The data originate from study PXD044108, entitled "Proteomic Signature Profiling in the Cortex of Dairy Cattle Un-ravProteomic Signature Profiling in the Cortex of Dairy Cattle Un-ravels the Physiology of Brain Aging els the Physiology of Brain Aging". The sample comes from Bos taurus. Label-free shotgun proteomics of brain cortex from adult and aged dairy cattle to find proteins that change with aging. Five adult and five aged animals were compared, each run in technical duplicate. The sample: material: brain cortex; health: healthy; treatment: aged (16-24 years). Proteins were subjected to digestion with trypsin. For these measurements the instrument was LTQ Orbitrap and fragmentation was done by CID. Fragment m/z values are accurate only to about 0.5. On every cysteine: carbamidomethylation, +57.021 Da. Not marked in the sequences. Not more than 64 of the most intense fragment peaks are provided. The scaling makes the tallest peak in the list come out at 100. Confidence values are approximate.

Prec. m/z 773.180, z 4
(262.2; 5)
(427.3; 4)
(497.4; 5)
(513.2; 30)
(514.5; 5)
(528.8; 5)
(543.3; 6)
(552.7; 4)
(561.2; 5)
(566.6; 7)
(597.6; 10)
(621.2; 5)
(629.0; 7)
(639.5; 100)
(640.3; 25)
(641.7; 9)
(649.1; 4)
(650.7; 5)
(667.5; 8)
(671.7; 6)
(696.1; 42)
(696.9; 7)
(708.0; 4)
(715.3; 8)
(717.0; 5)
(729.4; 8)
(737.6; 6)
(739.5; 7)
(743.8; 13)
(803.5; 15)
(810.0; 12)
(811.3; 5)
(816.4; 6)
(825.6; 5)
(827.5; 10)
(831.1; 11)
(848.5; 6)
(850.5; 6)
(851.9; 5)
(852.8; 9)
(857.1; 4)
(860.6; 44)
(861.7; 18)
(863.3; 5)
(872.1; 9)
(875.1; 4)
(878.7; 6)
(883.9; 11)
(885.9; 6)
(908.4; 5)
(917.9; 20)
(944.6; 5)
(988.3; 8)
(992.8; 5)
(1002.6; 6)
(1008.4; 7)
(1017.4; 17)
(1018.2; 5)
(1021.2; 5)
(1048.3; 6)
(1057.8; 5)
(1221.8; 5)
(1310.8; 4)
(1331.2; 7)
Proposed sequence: KEGN(+0.98)ASGVSLLEALDTILPPTRPTDKPLR
Certainty: likely, 70%
Lower-ranked matches: other - long shot, 30%
Measured neutral mass: 3088.691 Da
Annotation: 513.2 y4; 639.5 y11^2+; 696.1 y12^2+; 729.4 y6; 743.8 b15^2+; 831.1 b9; 850.5 b17^2+; 860.6 y15^2+; 1017.4 y18^2+